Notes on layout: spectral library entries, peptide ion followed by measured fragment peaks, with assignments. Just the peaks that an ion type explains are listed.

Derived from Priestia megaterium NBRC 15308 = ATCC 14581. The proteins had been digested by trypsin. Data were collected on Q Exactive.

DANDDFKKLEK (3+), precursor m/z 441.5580
101.108	2	immonium K
102.055	3	immonium E
120.081	55	immonium F
129.102	100	y(1)-H2O
130.086	31	y(1)-NH3
147.113	31	y(1)
158.092	2	internal AN-CO
159.076	96	a(2)
169.060	9	b(2)-H2O
186.088	5	internal AN
187.071	16	b(2)
202.082	2	internal ND-CO
203.067	2	internal DD-CO
215.139	2	internal LE-CO
230.077	11	internal ND
231.061	2	internal DD
242.186	3	internal KL
243.133	2	internal LE
257.197	3	internal KK
258.144	14	y(2)-H2O
276.170	4	internal FK
345.103	7	internal NDD
370.281	2	internal KKL
371.230	3	y(3)-H2O
389.239	12	y(3)
454.265	3	y(7)++
499.324	12	y(4)-H2O
517.336	17	y(4)
519.294	2	internal DFKK
559.796	2	y(9)-H2O++
568.801	2	y(9)++
604.324	2	y(10)++
627.418	3	y(5)-H2O
645.425	4	y(5)
774.485	12	y(6)-H2O
792.495	20	y(6)
889.512	5	y(7)-H2O
907.520	2	y(7)
1004.539	5	y(8)-H2O
1022.549	5	y(8)
1119.571	6	y(9)-NH3
Match probability: 99%